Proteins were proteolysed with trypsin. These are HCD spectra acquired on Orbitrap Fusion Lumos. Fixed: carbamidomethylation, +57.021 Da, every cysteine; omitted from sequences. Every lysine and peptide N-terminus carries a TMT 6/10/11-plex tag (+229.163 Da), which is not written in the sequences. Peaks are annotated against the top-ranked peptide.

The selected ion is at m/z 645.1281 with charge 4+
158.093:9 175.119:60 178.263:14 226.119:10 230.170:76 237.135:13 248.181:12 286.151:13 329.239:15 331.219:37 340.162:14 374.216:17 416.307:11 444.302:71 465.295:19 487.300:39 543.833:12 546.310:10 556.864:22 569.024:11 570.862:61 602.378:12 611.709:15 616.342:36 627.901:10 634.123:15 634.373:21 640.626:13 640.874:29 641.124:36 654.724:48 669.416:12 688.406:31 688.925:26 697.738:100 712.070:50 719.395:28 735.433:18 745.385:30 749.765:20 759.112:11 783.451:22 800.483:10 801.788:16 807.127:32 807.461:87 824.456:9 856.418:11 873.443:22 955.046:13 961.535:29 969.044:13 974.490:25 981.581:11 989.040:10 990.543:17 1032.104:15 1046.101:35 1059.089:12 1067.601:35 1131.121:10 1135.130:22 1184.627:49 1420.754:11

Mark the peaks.
175.119 [y1 +R], 374.216 [y3 +AQ], 487.300 [y4 +I], 616.342 [y5 +E], 745.385 [y6 +E], 873.443 [y7 +Q], 974.490 [y8 +T], 1184.627 [y10 +PL], 719.395 [y12^2 +PR], 955.046 [y14^2 +NK], 1067.601 [y16^2 +PQ], 712.070 [y16^3], 749.765 [y17^3 +L], 331.219 [b1 +T], 444.302 [b2 +L], 669.416 [b4 +PQ], 783.451 [b5 +N], 570.862 [b6^2 +K], 465.295 [b8^3 +PR], 569.024 [b11^3 +PLT], 611.709 [b12^3 +Q], 981.581 [b13^2 +E], 654.724 [b13^3], 1046.101 [b14^2 +E], 697.738 [b14^3], 735.433 [b15^3 +I], 759.112 [b16^3 +A], 158.093 [y1-NH3], 286.151 [y2-NH3], 856.418 [y7-NH3], 1420.754 [y12-NH3], 1059.089 [y16-NH3^2], 688.925 [b8-NH3^2], 416.307 [a2], 640.626 [precursor-H2O^4], 640.874 [precursor-NH3^4], 226.119 [int(PQ)], 340.162 [int(PQN)], 230.170 [tag ion], 641.124 [precursor-NH3^4 isotope]

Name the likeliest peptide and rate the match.
TLPQNKPRPLTQEEIAQR, probability 0.99

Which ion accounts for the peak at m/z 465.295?
m/z 465.295 corresponds to b8^3, i.e. the first 8 residues (TLPQNKPR), charge 3+.